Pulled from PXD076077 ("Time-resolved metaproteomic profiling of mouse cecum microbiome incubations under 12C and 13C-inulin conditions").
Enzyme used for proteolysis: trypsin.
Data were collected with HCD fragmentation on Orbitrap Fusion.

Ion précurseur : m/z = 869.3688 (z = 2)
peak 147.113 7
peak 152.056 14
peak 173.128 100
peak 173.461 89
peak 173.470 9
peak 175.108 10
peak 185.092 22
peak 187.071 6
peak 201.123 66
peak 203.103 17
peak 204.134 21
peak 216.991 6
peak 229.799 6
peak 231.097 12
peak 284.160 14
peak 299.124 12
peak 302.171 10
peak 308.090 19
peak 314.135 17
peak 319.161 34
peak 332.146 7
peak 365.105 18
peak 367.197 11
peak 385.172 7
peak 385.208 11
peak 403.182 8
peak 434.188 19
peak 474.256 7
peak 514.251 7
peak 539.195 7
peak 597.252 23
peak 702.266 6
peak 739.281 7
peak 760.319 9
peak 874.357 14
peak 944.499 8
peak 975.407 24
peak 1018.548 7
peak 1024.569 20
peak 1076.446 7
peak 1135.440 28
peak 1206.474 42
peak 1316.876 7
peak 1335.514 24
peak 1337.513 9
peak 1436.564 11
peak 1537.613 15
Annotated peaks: y1 +K at 147.113; y2 +G at 204.134; y7 at 874.357; y8 +T at 975.407; y9 +C[+57.0215] at 1135.440; y10 +A at 1206.474; y11 +E at 1335.514; y12 +T at 1436.564; y13 +T at 1537.613; b2 +TV at 201.123; b3 +T at 302.171; b3-18 at 284.160; b4-18 at 385.208; b5-18 at 514.251; a2 at 173.128; internal TT-28 at 175.108; internal TT-18 at 185.092; internal TT at 203.103; internal TE at 231.097; internal TTE-18 at 314.135; internal TTE at 332.146; internal TTEA at 403.182
Plausible peptides:
1. TVTTEAC[+57.0215]TDYYDNGK (98%)
Modified residues: carbamidomethylation on C7
Calculated monoisotopic mass: 1736.7199 Da
Precursor error: +1.8 ppm
Explained intensity: 57%
Cleavages seen: 9 of 14
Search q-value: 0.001
Precursor neutral mass: 1736.723 Da
Peptide ends: one end was not made by the enzyme